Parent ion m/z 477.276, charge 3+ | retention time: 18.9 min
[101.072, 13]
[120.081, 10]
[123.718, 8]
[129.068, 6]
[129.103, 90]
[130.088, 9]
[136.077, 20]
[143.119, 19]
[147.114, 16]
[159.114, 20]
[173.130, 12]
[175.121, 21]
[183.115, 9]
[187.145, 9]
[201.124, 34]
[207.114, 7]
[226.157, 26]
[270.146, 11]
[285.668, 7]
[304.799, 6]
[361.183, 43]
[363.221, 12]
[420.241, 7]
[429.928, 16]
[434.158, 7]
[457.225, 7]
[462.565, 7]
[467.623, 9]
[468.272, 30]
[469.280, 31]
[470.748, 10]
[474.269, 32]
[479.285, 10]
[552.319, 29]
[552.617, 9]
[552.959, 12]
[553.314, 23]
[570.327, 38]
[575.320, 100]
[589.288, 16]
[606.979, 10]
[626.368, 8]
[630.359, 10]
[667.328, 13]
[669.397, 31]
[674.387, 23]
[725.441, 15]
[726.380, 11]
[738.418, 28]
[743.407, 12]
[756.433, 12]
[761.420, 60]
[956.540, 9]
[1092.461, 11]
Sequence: KGSPVTVSVTLGER
Est. probability: 0.99
Alternative assignments: none in contention
Explained intensity: 50% | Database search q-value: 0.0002 | Residues whose order the peaks leave open: K1-V5, G12-E13
Fragment assignments: 575.320 y5, 761.420 y7, 361.183 y3, 570.327 b6, 201.124 internal VT, 474.269 y4, 669.397 b7, 469.280 b5, 552.319 b6-H2O, 738.418 b8-H2O, 674.387 y6, 175.121 y1, 743.407 y7-H2O, 756.433 b8, 173.130 internal VT-CO, 183.115 internal VT-H2O, 956.540 b10, 285.668 b6 2+

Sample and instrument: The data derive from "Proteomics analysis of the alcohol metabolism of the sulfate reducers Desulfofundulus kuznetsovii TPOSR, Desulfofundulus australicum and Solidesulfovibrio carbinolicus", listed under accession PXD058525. Conditions of this sample: material: cells; genotype: wild type; treatment: electron donor: ethanol; dose: 20 mM; medium: sulfate basal medium with cobalt and vitamin B12; time: mid-exponential phase. Digestion of the proteins employed trypsin. Which instrument and fragmentation? Orbitrap Exploris 480 and HCD.